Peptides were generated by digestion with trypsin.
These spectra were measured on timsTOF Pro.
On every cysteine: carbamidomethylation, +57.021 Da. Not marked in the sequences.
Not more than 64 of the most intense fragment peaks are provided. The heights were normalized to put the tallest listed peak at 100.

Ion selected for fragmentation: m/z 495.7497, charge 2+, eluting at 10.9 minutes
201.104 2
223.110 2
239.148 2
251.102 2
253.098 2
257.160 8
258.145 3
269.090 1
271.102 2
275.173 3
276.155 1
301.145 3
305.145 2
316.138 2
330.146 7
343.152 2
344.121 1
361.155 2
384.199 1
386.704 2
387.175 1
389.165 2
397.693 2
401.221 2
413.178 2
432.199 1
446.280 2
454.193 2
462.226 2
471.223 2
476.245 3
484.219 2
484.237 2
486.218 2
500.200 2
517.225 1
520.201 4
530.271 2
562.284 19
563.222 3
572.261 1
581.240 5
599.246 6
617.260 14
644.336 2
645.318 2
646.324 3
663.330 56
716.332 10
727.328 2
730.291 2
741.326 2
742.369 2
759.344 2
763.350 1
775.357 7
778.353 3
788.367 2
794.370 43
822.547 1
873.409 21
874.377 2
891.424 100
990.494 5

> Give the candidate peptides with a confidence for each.
VPMTTADQK
ID confidence: 99%

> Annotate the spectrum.
891.424	y(8)
663.330	y(6)
794.370	y(7)
873.409	y(8)-H2O
562.284	y(5)
617.260	int(PMTTAD)
716.332	b(7)
257.160	y(2)-H2O
990.494	precursor
258.145	y(2)-NH3
275.173	y(2)
645.318	y(6)-H2O
389.165	int(TTAD)
397.693	y(7)^2
530.271	b(5)

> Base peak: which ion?
Identity of m/z 891.424: y(8) - the last 8 residues (PMTTADQK), charge 1+.

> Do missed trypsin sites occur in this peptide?
No missed sites.

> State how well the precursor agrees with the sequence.
The mass error is -0.3 ppm, as the calculated m/z is 495.7499.